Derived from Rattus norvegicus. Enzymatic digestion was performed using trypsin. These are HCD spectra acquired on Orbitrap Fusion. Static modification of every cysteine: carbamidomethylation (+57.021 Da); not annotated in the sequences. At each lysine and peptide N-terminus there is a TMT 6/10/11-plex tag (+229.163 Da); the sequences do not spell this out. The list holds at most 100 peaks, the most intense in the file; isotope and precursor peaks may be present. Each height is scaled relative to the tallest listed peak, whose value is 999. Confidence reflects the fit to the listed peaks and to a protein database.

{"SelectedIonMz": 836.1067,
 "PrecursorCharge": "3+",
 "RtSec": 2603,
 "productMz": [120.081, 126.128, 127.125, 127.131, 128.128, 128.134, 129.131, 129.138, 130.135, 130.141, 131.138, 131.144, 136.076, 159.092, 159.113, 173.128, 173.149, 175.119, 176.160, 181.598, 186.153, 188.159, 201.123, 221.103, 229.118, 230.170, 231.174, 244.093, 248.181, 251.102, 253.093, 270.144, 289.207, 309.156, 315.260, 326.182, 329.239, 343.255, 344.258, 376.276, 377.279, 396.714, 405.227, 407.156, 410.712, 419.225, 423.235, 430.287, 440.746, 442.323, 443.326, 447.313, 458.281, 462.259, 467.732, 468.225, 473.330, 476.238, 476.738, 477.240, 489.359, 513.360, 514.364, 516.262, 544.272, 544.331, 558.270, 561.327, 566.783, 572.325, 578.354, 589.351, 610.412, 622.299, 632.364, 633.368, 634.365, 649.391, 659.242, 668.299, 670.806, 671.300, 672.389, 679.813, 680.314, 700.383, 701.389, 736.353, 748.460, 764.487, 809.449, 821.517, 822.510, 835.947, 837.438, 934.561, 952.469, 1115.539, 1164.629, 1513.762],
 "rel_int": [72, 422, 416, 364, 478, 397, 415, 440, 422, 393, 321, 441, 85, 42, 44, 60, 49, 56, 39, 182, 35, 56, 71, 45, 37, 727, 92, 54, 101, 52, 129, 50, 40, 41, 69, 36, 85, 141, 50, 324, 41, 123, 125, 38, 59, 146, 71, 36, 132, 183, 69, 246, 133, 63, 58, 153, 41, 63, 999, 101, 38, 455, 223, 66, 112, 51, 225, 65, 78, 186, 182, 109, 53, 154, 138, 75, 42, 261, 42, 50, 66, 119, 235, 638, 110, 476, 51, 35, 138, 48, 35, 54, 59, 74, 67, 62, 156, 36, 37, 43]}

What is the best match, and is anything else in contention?
VENQHDYQDITSVVAMAK 0.99

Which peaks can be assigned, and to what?
y1 376.276, y2 447.313, y3 578.354, y4 649.391, y5 748.460, y7 934.561, y10++ 632.364, b1 329.239, b2 458.281, b3 572.325, b4 700.383, b5++ 419.225, b6 952.469, b6++ 476.738, b7 1115.539, b7++ 558.270, b8++ 622.299, b9++ 679.813, b10++ 736.353, y3-NH3 561.327, b5-NH3++ 410.712, b6-H2O++ 467.732, b6-NH3++ 468.225, b9-H2O++ 670.806, b9-NH3++ 671.300, a2 430.287, a3 544.331, a4 672.389, internal DI-CO 201.123, internal DI 229.118, internal EN 244.093, internal HD 253.093, internal DYQ 407.156, imm(Y) 136.076, cleaved tag 230.170, reporter ion 126.128, reporter ion 127.125, reporter ion 127.131, reporter ion 128.128, reporter ion 128.134, reporter ion 129.131, reporter ion 129.138, reporter ion 130.135, reporter ion 130.141, reporter ion 131.138, reporter ion 131.144, cleaved tag iso1 231.174, y1 iso1 377.279, b6++ iso1 477.240, b9++ iso1 680.314, b4 iso1 701.389

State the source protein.
Synapsin-3 (Syn3, O70441), residues 260 to 277.

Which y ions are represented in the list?
y1, y2, y3, y4, y5, y7 and y10.